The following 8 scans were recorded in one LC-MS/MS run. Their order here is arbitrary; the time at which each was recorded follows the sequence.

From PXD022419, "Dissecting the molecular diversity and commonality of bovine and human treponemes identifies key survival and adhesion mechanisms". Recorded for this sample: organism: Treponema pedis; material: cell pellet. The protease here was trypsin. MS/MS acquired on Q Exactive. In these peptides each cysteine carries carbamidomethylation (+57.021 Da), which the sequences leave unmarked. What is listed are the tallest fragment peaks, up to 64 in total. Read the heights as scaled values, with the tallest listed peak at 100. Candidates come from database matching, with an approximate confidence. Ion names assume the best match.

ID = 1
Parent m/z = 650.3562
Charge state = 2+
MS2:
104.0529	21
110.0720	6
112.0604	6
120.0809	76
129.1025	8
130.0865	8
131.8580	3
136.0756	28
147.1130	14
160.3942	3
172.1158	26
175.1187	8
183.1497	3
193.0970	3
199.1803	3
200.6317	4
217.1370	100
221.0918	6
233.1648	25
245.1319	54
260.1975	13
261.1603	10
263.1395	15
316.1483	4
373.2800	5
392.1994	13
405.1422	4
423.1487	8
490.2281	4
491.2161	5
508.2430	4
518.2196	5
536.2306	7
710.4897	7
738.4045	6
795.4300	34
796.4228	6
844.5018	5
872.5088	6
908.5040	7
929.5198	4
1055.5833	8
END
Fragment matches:
  104.0529 imm(M)
  120.0809 imm(F)
  129.1025 y(1)-H2O
  130.0865 y(1)-NH3
  136.0756 imm(Y)
  147.1130 y(1)
  193.0970 internal-GY-CO
  217.1370 a(2)
  221.0918 internal-GY
  233.1648 internal-LF-CO
  245.1319 b(2)
  260.1975 y(2)
  261.1603 internal-LF
  316.1483 internal-SDL
  373.2800 y(3)
  392.1994 b(3)
  423.1487 internal-GYSD
  738.4045 y(6)
  795.4300 y(7)
  908.5040 y(8)
  1055.5833 y(9)
Potential peptides:
- MLFIGYSDLLK 0.99
Retention time: 65.4 min

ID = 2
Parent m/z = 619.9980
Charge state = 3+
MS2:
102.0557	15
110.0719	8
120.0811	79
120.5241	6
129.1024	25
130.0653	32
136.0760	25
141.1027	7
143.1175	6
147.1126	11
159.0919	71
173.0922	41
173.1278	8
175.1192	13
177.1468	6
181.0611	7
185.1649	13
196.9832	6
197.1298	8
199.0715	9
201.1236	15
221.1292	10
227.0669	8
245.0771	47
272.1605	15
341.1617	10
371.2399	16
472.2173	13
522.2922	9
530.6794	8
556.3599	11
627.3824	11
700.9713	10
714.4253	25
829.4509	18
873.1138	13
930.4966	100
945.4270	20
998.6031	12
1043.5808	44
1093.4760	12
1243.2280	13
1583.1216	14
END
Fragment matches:
  102.0557 a(1)
  159.0919 imm(W)
  173.0922 internal-TA
  175.1192 y(1)
  197.1298 internal-PV
  227.0669 b(2)-H2O
  245.0771 b(2)
  272.1605 internal-TAV
  371.2399 y(3)
  522.2922 y(10)²⁺
  556.3599 y(5)
  627.3824 y(6)
  714.4253 y(7)
  829.4509 y(8)
  930.4966 y(9)
  1043.5808 y(10)
Potential peptides:
- EDLWTAVITDSAGKPVR 0.99
Retention time: 55.7 min

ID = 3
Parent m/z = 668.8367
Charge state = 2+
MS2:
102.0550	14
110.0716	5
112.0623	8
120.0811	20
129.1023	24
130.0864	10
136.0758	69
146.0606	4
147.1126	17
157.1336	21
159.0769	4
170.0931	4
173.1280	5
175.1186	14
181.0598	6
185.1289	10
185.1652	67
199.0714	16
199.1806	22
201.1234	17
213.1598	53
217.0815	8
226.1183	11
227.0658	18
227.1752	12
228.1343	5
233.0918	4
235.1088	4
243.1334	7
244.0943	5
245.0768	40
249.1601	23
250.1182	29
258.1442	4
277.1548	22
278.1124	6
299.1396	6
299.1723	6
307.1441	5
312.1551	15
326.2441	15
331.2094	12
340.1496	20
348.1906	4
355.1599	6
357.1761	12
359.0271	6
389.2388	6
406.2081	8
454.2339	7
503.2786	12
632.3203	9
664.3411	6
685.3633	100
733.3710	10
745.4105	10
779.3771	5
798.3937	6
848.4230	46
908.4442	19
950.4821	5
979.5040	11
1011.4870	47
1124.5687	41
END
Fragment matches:
  102.0550 a(1)
  129.1023 y(1)-H2O
  130.0864 y(1)-NH3
  136.0758 imm(Y)
  147.1126 y(1)
  217.0815 a(2)
  227.0658 b(2)-H2O
  245.0768 b(2)
  258.1442 y(2)-H2O
  340.1496 b(3)-H2O
  348.1906 internal-IAY
  357.1761 internal-IEN
  389.2388 y(3)
  503.2786 y(4)
  632.3203 y(5)
  745.4105 y(6)
  979.5040 y(8)
Potential peptides:
- EDIAYIENLEK 0.99
Likely interfering peptide: LVIYYPQEVGR, 2+, precursor 668.87. Ions: y(1) 175.1186, b(2) 213.1598, b(3) 326.2441, y(3) 331.2094, y(6) 685.3633, y(7) 848.4230, y(8) 1011.4870, y(9) 1124.5687
Retention time: 48.1 min

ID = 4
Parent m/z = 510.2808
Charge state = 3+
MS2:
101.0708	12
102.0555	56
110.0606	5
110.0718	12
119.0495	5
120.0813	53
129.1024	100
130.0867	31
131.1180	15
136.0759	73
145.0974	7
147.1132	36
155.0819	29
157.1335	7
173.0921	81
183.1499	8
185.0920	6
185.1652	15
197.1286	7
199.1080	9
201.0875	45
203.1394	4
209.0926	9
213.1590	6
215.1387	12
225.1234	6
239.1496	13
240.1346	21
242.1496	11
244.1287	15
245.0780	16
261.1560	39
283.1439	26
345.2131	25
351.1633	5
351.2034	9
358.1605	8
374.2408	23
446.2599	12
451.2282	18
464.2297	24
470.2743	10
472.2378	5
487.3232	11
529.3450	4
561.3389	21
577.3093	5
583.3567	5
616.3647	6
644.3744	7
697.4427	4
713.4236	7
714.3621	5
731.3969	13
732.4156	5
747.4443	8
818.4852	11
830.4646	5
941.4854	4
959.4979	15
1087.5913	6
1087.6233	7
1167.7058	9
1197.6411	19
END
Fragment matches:
  101.0708 imm(Q)
  102.0555 imm(E)
  129.1024 y(1)-H2O
  130.0867 y(1)-NH3
  147.1132 y(1)
  173.0921 a(2)
  201.0875 b(2)
  244.1287 y(2)-NH3
  261.1560 y(2)
  358.1605 internal-DEI
  374.2408 y(3)
  472.2378 internal-KEVD
  487.3232 y(4)
  616.3647 y(5)
  714.3621 y(6)-NH3
  731.3969 y(6)
  830.4646 y(7)
  941.4854 y(8)-H2O
  959.4979 y(8)
  1087.5913 y(9)
  1197.6411 y(10)-H2O
Potential peptides:
- AEIQKEVDEILNK 0.99
Retention time: 45.8 min

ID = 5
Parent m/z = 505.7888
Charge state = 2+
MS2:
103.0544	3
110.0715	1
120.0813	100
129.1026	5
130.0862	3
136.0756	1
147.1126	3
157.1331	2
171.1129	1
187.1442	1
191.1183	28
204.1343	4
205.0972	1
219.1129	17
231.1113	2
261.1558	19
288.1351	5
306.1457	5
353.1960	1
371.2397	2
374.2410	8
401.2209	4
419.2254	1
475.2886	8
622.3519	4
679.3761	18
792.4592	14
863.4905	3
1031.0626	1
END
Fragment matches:
  120.0813 imm(F)
  129.1026 y(1)-H2O
  130.0862 y(1)-NH3
  147.1126 y(1)
  171.1129 internal-LG
  191.1183 a(2)
  204.1343 y(2)
  205.0972 internal-GF
  219.1129 b(2)
  261.1558 y(3)
  288.1351 internal-GFT-H2O
  306.1457 internal-GFT
  374.2410 y(4)
  419.2254 internal-LGFT
  475.2886 y(5)
  622.3519 y(6)
  679.3761 y(7)
  792.4592 y(8)
  863.4905 y(9)
Potential peptides:
- FALGFTLGGK 0.99
Retention time: 54.6 min

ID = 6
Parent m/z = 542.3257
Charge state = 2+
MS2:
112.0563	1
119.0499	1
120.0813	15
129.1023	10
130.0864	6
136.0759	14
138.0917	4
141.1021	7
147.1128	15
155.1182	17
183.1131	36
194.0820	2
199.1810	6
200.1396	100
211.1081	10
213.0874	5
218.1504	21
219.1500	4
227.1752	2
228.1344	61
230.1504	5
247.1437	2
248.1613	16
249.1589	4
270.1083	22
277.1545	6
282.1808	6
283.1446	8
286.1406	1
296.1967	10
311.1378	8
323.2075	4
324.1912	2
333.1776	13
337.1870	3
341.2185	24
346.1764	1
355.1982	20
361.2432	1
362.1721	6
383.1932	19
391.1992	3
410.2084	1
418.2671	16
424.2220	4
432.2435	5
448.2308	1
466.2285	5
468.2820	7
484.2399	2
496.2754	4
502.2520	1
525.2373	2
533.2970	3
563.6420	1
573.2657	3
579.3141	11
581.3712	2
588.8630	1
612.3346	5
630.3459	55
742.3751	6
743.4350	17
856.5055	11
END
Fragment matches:
  129.1023 y(1)-H2O
  130.0864 y(1)-NH3
  147.1128 y(1)
  199.1810 internal-LL-CO
  200.1396 a(2)
  211.1081 b(2)-NH3
  213.0874 internal-PD
  227.1752 internal-LL
  228.1344 b(2)
  230.1504 y(2)-H2O
  248.1613 y(2)
  270.1083 internal-PDG
  286.1406 internal-DGI
  323.2075 b(3)-H2O
  324.1912 b(3)-NH3
  341.2185 b(3)
  361.2432 y(3)
  383.1932 internal-LPDG
  418.2671 y(4)
  484.2399 internal-PDGIT
  533.2970 y(5)
  612.3346 y(6)-H2O
  630.3459 y(6)
  743.4350 y(7)
  856.5055 y(8)
Potential peptides:
- NLLLPDGITK 0.99
Likely interfering peptide: LNIYFVDAK, 2+, precursor 541.80. Ions: y(2) 218.1504, y(3) 333.1776, y(4) 432.2435, y(5) 579.3141, y(6) 742.3751
Retention time: 49.0 min

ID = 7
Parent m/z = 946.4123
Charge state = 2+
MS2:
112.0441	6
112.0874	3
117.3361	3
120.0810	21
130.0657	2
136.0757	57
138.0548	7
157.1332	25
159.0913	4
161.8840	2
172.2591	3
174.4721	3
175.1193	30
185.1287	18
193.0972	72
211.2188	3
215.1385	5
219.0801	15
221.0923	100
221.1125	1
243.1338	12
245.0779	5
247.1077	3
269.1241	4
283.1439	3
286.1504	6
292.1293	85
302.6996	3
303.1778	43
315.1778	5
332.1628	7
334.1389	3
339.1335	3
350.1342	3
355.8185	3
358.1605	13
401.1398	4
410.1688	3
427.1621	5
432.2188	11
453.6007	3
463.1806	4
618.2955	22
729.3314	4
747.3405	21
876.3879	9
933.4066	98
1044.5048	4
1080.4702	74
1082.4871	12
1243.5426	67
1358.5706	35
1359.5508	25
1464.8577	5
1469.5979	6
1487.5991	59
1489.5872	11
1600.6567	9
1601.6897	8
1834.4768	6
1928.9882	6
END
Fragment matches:
  112.0874 imm(R-NH3)
  120.0810 imm(F)
  136.0757 imm(Y)
  157.1332 internal-AL-CO
  159.0913 imm(W)
  175.1193 y(1)
  185.1287 internal-AL
  193.0972 a(2)
  215.1385 internal-LE-CO
  221.0923 b(2)
  243.1338 internal-LE
  245.0779 internal-ED
  286.1504 y(2)-NH3
  292.1293 b(3)
  303.1778 y(2)
  334.1389 internal-FGE
  358.1605 internal-LED
  432.2188 y(3)
  463.1806 internal-FGEE
  618.2955 y(4)
  729.3314 y(5)-H2O
  747.3405 y(5)
  876.3879 y(6)
  933.4066 y(7)
  1080.4702 y(8)
  1243.5426 y(9)
  1358.5706 y(10)
  1469.5979 y(11)-H2O
  1487.5991 y(11)
Potential peptides:
- GYALEDYFGEEWEQR 0.99
Retention time: 63.3 min

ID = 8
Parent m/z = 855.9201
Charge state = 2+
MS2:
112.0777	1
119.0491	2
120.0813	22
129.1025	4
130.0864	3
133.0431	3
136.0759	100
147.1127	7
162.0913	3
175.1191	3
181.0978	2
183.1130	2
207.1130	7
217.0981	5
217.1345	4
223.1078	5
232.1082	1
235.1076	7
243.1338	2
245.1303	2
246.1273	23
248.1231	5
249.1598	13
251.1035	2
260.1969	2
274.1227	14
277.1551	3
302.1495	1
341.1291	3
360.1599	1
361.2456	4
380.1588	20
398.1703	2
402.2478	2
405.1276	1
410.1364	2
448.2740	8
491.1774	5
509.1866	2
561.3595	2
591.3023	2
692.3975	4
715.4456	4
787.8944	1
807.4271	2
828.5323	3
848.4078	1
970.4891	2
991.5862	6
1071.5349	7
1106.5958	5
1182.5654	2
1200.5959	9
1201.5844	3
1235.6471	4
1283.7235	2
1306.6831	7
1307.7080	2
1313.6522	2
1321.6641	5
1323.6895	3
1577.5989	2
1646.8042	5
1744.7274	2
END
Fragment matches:
  120.0813 imm(F)
  129.1025 y(1)-H2O
  130.0864 y(1)-NH3
  136.0759 imm(Y)
  147.1127 y(1)
  207.1130 a(2)
  217.0981 b(2)-H2O
  217.1345 internal-ML-CO
  223.1078 internal-SY-CO
  235.1076 b(2)
  243.1338 internal-IE
  245.1303 internal-ML
  249.1598 internal-YI-CO
  251.1035 internal-SY
  260.1969 y(2)
  277.1551 internal-YI
  360.1599 internal-DML
  361.2456 y(3)
  380.1588 b(3)-H2O
  398.1703 b(3)
  410.1364 internal-YDM
  448.2740 y(4)
  509.1866 internal-ETYD
  561.3595 y(5)
  692.3975 y(6)
  807.4271 y(7)
  970.4891 y(8)
  1071.5349 y(9)
  1182.5654 y(10)-H2O
  1313.6522 y(11)
Potential peptides:
- FSYIETYDMLSTLK 0.99
Retention time: 67.7 min